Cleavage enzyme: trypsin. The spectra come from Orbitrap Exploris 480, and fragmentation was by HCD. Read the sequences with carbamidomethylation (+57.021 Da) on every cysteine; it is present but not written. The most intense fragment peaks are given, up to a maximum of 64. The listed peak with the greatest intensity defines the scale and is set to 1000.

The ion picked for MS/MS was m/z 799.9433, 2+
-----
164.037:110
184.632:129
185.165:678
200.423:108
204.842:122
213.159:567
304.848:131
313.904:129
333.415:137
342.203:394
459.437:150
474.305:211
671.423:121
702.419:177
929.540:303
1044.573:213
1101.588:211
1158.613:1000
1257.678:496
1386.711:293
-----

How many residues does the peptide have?
It contains 15 residues.

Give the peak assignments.
y4 (474.305); y6 +LD (702.419); y8 +VQ (929.540); y9 +D (1044.573); y10 +G (1101.588); y11 +G (1158.613); y12 +V (1257.678); y13 +E (1386.711); b2 +LV (213.159); b3 +E (342.203); a2 (185.165)

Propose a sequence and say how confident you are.
- LVEVGGDVQLDSVRI, confident

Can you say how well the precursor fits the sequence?
By calculation the m/z is 799.9410, which means an error of +2.8 ppm.

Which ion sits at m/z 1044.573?
m/z 1044.573: y9, the last 9 residues (DVQLDSVRI), charge 1+.

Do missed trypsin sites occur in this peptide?
1; cleavage was missed after R14.